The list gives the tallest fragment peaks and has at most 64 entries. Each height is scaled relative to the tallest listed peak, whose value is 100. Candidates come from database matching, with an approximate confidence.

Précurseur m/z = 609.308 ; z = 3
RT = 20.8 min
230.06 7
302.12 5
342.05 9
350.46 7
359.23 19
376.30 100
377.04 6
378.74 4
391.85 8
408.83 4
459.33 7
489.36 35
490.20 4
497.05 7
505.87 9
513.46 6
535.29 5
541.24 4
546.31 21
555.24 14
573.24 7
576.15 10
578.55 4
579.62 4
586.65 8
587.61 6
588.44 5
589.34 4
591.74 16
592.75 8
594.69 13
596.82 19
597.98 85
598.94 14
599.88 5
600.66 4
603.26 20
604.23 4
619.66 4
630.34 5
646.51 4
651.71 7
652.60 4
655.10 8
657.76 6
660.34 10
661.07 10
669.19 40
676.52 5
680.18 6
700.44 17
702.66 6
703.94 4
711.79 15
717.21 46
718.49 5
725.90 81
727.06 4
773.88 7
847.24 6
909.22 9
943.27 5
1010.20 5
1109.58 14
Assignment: VYC(+57.02)GHEYTVNNLK(+229.16) (prob. 0.99)
Mods: carbamidomethylation on C3 and a TMT 6/10/11-plex tag on K13
Share of listed intensity explained: 53%
Bonds covered: 5 of 12
Species: Mus musculus
Neutral mass: 1824.902 Da
Residues whose order the peaks leave open: V1-Y7
Marked peaks:
359.23 → y1-NH3 or y4 2+
376.30 → y1
459.33 → y6 2+
489.36 → y2
490.20 → y2 M+1
505.87 → b8 2+
546.31 → b9-H2O 2+
555.24 → b9 2+
596.82 → y8-NH3 2+ or y8-H2O 2+
660.34 → b11-H2O 2+
669.19 → b11 2+
700.44 → y4-NH3
717.21 → y4
725.90 → b12 2+
909.22 → b7
1010.20 → b8
1109.58 → b9

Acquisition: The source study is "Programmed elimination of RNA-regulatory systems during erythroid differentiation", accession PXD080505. The study's record names Homo sapiens and Mus musculus. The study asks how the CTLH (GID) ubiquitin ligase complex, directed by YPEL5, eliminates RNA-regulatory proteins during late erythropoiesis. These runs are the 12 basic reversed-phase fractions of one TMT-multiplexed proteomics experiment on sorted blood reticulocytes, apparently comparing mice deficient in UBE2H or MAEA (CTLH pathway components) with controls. Recorded for this sample: material: sorted blood reticulocytes; method: TMT multiplexed, SPS-MS3 with FAIMS; fraction: BPRP fraction 12. Enzymatic digestion was performed using trypsin. Fragmentation by CID. Fragments were measured at unit resolution, so match them within 0.5 m/z.